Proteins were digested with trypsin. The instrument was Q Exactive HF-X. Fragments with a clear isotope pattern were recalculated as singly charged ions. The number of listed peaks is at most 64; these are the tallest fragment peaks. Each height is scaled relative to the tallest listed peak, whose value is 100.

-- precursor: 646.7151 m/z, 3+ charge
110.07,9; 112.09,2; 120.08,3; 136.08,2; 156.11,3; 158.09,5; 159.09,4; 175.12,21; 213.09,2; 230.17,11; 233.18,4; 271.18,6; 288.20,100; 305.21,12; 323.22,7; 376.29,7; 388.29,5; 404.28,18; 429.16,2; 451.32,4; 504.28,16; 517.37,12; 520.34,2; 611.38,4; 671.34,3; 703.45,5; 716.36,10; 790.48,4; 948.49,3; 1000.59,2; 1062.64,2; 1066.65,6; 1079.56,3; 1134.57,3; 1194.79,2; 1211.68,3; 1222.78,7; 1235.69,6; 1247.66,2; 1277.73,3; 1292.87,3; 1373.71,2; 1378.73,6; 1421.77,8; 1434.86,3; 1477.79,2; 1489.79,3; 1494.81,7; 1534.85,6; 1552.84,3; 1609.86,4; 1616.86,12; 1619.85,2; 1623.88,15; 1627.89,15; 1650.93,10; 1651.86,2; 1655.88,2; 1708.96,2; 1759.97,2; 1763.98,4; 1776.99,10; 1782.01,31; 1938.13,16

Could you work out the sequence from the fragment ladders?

From precursor m/z 646.7151 and charge 3+, the neutral mass comes to 1937.123 Da.

y ions: C-terminus first, starting mass water plus a proton (19.018):
y1 175.12: +156.10 = R
y2 288.20: +113.08 = L/I
y4 504.28: +216.08 = possibly D + T, or E + S (order not shown)
y6 716.36: +212.08 = possibly D + P (order not shown)
y8 1235.69: +519.33 = possibly K(+304.21) + S (order not shown)
y9 1421.77: +186.08 = W
y10 1534.85: +113.08 = L/I
From the last y ion to the whole peptide (MH+): 403.28 = V with the terminal +304.21

b ions: N-terminus first, starting mass one proton (1.007):
b1 404.28: +403.27 = V with the terminal +304.21
b2 517.37: +113.09 = L/I
b3 703.45: +186.08 = W
b4 790.48: +87.03 = S
b5 1222.78: +432.30 = K(+304.21)
b7 1434.86: +212.08 = possibly D + P (order not shown)
b9 1650.93: +216.07 = possibly D + T, or E + S (order not shown)
From the end of the b ladder to the whole peptide (MH+, less water): 269.19 = possibly L/I + R (order not shown)

What the steps support is (+304.21)-VLWSK(+304.21){212.08}{216.07}LR; they leave the rest open. Any L could be I.

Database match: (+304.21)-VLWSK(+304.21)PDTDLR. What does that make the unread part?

PD accounts for the 212.08 gap (calc. 212.080).
TD accounts for the 216.07 gap (calc. 216.075).
Calculated mass 1937.123 Da; observed 1937.123 Da.

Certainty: very strong
What each peak is: y2 at 288.20 | y1 at 175.12 | b1 at 404.28 | prec at 1938.13 | y4 at 504.28 | intact tag at 305.21 | b2 at 517.37 | b9 at 1650.93 | y6 at 716.36 | y9 at 1421.77 | a1 at 376.29 | b5 at 1222.78 | y2-NH3 at 271.18 | y10 at 1534.85 | y8 at 1235.69 | b3 at 703.45 | y1-NH3 at 158.09 | b4 at 790.48 | immonium W at 159.09 | b7 at 1434.86 | int(SK(+304.21)) at 520.34 | a5 at 1194.79 | int(PDTD) at 429.16 | int(PD) at 213.09 | immonium R-NH3 at 112.09